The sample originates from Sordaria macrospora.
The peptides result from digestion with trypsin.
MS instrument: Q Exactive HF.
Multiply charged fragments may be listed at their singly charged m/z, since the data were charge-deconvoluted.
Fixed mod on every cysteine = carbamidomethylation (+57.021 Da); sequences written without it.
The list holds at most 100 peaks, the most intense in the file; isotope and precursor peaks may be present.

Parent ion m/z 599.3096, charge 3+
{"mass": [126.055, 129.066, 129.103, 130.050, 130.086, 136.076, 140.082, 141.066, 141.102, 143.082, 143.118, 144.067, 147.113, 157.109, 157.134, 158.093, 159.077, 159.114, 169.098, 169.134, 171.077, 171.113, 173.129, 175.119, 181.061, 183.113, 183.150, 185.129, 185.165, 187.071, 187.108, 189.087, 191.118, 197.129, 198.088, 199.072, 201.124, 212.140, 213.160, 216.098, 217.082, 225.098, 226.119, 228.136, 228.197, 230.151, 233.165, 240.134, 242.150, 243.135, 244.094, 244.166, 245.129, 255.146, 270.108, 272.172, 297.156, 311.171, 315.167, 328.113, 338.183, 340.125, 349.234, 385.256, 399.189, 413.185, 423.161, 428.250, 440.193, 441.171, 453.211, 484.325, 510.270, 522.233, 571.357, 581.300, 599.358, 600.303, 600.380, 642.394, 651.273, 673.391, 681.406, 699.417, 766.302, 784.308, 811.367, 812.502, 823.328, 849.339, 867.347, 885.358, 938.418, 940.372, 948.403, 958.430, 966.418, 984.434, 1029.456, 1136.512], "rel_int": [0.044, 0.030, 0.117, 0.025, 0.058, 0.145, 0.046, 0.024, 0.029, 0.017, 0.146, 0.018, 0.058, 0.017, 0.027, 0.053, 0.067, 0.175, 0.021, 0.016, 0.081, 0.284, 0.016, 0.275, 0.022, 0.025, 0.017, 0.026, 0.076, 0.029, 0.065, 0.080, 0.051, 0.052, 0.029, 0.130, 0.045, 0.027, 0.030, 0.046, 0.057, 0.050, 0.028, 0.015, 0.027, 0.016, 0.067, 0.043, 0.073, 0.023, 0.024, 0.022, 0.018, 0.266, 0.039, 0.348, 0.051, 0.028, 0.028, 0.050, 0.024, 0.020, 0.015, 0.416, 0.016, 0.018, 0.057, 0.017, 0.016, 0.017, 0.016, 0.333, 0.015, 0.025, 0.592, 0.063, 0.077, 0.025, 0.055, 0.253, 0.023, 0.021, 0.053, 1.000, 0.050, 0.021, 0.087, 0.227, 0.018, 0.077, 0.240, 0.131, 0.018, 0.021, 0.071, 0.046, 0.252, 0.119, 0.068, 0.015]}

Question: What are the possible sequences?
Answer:
1. ESEVSHDTVLGASVIPR (confident, 99%)

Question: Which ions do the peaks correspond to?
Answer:
129.066: internal-GA
141.066: internal-AS-H2O
143.118: internal-LG-CO
157.109: y1-H2O
158.093: y1-NH3
159.077: internal-AS
159.114: internal-VS-CO
169.098: internal-VS-H2O
171.113: internal-LG
173.129: internal-TV-CO
175.119: y1
183.113: internal-TV-H2O
185.165: internal-VL-CO
187.108: internal-VS
189.087: a2
198.088: internal-GAS-H2O
199.072: b2-H2O
201.124: internal-TV
213.160: internal-VL
216.098: internal-GAS
217.082: b2
225.098: internal-SH
242.150: internal-LGA
255.146: y2-NH3
272.172: y2
315.167: internal-GASV
328.113: b3-H2O
340.125: internal-SHD
385.256: y3
441.171: internal-SHDT
453.211: internal-EVSH
484.325: y4
571.357: y5
642.394: y6
651.273: b6-H2O
681.406: y7-H2O
699.417: y7
766.302: b7-H2O
784.308: b7
812.502: y8
867.347: b8-H2O
885.358: b8
966.418: b9-H2O
984.434: b9

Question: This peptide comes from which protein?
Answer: AMP-activated protein kinase glycogen-binding domain-containing protein (SMACR_07073, A0A8S8ZLW7), residues 1096 to 1112.

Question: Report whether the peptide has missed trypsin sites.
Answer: None.

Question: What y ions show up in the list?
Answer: y1, y2, y3, y4, y5, y6, y7 and y8.